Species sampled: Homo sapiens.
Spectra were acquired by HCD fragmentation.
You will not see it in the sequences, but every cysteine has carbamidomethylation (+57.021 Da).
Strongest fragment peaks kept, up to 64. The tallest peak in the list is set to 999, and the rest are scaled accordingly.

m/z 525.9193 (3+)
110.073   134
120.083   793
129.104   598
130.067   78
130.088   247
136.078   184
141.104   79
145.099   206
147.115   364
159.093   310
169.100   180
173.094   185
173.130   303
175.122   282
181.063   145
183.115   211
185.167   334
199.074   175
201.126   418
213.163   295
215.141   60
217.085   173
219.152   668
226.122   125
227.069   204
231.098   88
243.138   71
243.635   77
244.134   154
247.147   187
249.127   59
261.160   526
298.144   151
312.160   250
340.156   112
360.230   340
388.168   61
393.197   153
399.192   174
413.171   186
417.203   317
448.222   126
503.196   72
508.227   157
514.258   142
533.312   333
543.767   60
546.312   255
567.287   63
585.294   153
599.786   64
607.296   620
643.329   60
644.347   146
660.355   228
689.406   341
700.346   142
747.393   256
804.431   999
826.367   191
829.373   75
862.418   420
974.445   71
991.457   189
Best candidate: VTESPAEDSNWVNK (very strong, 99%)
Modifications: none
Formula: C67H102N18O26
Error: +9.4 ppm
Share of listed intensity explained: 44%
Cleavages seen: 11 of 13
Annotation: {"129.104": "y1-H2O", "130.088": "y1-NH3", "147.115": "y1", "159.093": "Imm-W", "173.130": "a2", "183.115": "b2-H2O", "201.126": "b2", "244.134": "y2-NH3", "261.160": "y2", "298.144": "internal PAE", "312.160": "b3-H2O", "360.230": "y3", "388.168": "internal SNW", "399.192": "b4-H2O", "413.171": "internal PAED", "417.203": "b4", "503.196": "internal DSNW", "514.258": "b5", "546.312": "y4", "567.287": "b6-H2O", "585.294": "b6", "643.329": "y5-NH3", "660.355": "y5", "747.393": "y6", "829.373": "b8", "862.418": "y7", "974.445": "y8-NH3", "991.457": "y8"}